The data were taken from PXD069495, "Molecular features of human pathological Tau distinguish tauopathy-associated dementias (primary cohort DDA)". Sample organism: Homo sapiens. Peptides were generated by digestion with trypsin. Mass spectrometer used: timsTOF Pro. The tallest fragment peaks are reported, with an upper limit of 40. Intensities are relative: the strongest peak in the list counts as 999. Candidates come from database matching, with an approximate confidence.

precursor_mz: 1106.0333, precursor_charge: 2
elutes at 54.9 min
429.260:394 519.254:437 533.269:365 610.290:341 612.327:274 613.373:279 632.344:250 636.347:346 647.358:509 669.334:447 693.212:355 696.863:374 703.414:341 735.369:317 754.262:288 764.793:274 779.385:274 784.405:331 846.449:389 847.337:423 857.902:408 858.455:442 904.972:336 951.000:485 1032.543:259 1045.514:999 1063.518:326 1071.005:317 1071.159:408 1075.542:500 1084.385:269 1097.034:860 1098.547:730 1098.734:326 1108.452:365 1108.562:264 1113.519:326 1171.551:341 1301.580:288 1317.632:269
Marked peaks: 1097.034 parent-H2O++, 1098.547 b10, 519.254 y4, 1113.519 y9, 612.327 b6-H2O, 1317.632 y11, 632.344 y5
Interpretation: QVTVTTTYFGHSEQISQER [0.45]; or anything else [0.55]
Observed mass: 2210.052 Da